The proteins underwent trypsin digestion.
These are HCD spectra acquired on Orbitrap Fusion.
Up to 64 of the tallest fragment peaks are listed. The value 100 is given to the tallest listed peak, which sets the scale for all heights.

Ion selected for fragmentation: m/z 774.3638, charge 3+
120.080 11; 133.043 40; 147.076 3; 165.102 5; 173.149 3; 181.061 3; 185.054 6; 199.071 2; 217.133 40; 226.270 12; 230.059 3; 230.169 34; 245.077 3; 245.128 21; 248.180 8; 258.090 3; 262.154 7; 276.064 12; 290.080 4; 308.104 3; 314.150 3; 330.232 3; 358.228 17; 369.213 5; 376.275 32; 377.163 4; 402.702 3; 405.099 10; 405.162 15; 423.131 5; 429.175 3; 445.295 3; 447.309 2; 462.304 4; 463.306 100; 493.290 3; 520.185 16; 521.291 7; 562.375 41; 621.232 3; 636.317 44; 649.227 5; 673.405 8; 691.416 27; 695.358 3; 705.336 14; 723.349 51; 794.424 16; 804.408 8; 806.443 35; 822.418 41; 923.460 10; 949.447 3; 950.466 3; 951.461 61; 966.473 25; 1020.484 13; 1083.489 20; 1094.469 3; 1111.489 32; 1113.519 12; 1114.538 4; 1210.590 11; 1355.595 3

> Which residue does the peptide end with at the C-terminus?
Lysine, symbol K.

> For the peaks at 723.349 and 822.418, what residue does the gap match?
That is a gap of 99.069, so it matches valine (V) (residue mass 99.068).

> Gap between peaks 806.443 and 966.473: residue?
Subtraction gives 160.030, which matches the residue mass of cysteine (C) with carbamidomethylation (160.031).

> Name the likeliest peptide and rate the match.
[TMT6plex]-QYDSVEC[Carbamidomethyl]PFC[Carbamidomethyl]DEVSK[TMT6plex]
Confidence: 0.99

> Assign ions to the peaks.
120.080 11 imm F; 133.043 40 imm C(cam); 147.076 3 ?; 165.102 5 ?; 173.149 3 ?; 181.061 3 ?; 185.054 6 ?; 199.071 2 ?; 217.133 40 internal PF-CO; 226.270 12 ?; 230.059 3 ?; 230.169 34 tag ion; 245.077 3 internal DE; 245.128 21 internal PF; 248.180 8 ?; 258.090 3 internal C[Carbamidomethyl]P; 262.154 7 ?; 276.064 12 internal C[Carbamidomethyl]D; 290.080 4 internal EC[Carbamidomethyl]; 308.104 3 internal FC[Carbamidomethyl]; 314.150 3 ?; 330.232 3 a1; 358.228 17 b1; 369.213 5 ?; 376.275 32 y1; 377.163 4 ?; 402.702 3 ?; 405.099 10 ?; 405.162 15 ?; 423.131 5 internal FC[Carbamidomethyl]D; 429.175 3 ?; 445.295 3 y2-H2O; 447.309 2 ?; 462.304 4 ?; 463.306 100 y2; 493.290 3 ?; 520.185 16 internal PFC[Carbamidomethyl]D; 521.291 7 b2; 562.375 41 y3; 621.232 3 ?; 636.317 44 b3; 649.227 5 internal PFC[Carbamidomethyl]DE; 673.405 8 y4-H2O; 691.416 27 y4; 695.358 3 a4; 705.336 14 b4-H2O; 723.349 51 b4; 794.424 16 a5; 804.408 8 b5-H2O; 806.443 35 y5; 822.418 41 b5; 923.460 10 a6; 949.447 3 y6-NH3; 950.466 3 ?; 951.461 61 b6; 966.473 25 y6; 1020.484 13 ?; 1083.489 20 a7; 1094.469 3 b7-NH3; 1111.489 32 b7; 1113.519 12 ?; 1114.538 4 ?; 1210.590 11 y8; 1355.595 3 ?

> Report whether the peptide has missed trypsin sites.
Missed cleavages: none.